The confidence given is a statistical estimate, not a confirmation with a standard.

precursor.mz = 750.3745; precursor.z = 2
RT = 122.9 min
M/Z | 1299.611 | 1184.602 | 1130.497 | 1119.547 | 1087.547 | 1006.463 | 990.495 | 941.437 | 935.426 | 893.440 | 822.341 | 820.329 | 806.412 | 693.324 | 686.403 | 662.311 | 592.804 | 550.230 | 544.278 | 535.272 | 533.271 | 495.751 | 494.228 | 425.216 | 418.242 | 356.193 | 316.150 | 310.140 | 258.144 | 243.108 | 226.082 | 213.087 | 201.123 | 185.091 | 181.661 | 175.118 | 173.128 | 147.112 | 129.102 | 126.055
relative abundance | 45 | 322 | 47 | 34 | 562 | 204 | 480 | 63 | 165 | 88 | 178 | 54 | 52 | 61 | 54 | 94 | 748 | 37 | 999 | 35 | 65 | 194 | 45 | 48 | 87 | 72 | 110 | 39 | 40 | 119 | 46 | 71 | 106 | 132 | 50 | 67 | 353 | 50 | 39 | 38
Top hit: SIDPPPSIQASMEK
Conf.: near certain
Alternatives: none close
Formula: C64H106N16O23S
Theoretical neutral mass: 1498.7337 Da
Share of listed intensity explained: 74%
Bond coverage: 9 of 13
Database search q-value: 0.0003
Protein: Uncharacterized protein Rv1488 (Rv1488, P9WPR9)
Residues: 167-180
Organism: Mycobacterium tuberculosis
Observed mass: 1498.734 Da
Annotated peaks:
* 129.102 = y1-H2O
* 147.112 = y1
* 173.128 = a2
* 185.091 = int(PS)
* 201.123 = b2
* 213.087 = int(DP)
* 258.144 = y2-H2O
* 310.140 = int(DPP)
* 316.150 = b3
* 494.228 = y4
* 495.751 = y9^2
* 535.272 = y10-H2O^2
* 544.278 = y10^2
* 592.804 = y11^2
* 693.324 = y6
* 806.412 = y7
* 893.440 = y8
* 990.495 = y9
* 1087.547 = y10
* 1184.602 = y11
Probably co-isolated: NQISIEDDTNIALC[Carbamidomethyl]EDTAAR [z=3] - y1 175.118, b2 243.108, b3 356.193, y4 418.242, y5 533.271, y6 662.311, y7 822.341, y8 935.426, y9 1006.463, y10 1119.547, b10 1130.497

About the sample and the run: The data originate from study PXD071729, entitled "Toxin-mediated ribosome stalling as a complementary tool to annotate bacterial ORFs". Source organism: Mycobacterium tuberculosis H37Rv. Peptides were generated by digestion with trypsin. Instrument for these spectra: Orbitrap Eclipse.